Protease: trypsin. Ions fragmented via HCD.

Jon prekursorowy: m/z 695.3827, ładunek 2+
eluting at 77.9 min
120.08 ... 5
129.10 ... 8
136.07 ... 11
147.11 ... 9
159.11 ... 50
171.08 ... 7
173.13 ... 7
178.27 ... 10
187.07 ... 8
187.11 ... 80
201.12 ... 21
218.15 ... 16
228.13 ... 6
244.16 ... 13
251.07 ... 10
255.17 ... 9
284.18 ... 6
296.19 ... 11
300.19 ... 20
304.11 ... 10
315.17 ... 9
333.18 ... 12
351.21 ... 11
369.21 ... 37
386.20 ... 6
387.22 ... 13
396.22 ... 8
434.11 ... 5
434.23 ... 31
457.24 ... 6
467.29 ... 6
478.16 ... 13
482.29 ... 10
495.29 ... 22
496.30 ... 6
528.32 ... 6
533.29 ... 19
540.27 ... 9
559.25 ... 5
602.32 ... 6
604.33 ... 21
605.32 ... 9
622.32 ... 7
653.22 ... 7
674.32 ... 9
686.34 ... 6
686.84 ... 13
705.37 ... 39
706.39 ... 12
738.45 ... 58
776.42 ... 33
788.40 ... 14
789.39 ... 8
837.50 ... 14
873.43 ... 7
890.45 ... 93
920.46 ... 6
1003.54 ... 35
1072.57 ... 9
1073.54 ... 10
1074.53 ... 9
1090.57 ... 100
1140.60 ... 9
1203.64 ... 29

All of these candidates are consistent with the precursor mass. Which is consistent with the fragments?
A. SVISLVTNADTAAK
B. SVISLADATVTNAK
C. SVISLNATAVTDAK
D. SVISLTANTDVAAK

Candidate C. Per candidate, the matched b and y ions number 9 for A, 9 for B, 15 for C and 10 for D.

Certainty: 99%
Peak assignments:
| m/z | ion |
|---|---|
| 129.10 | y1-H2O |
| 147.11 | y1 |
| 159.11 | a2 |
| 187.07 | int. DA |
| 187.11 | b2 |
| 201.12 | y2-NH3 |
| 218.15 | y2 |
| 228.13 | int. LN |
| 300.19 | b3 |
| 315.17 | y3-H2O |
| 333.18 | y3 |
| 369.21 | b4-H2O |
| 387.22 | b4 |
| 434.23 | y4 |
| 482.29 | b5-H2O |
| 533.29 | y5 |
| 604.33 | y6 |
| 705.37 | y7 |
| 776.42 | y8 |
| 873.43 | y9-NH3 |
| 890.45 | y9 |
| 1003.54 | y10 |
| 1072.57 | y11-H2O |
| 1073.54 | y11-NH3 |
| 1090.57 | y11 |
| 1203.64 | y12 |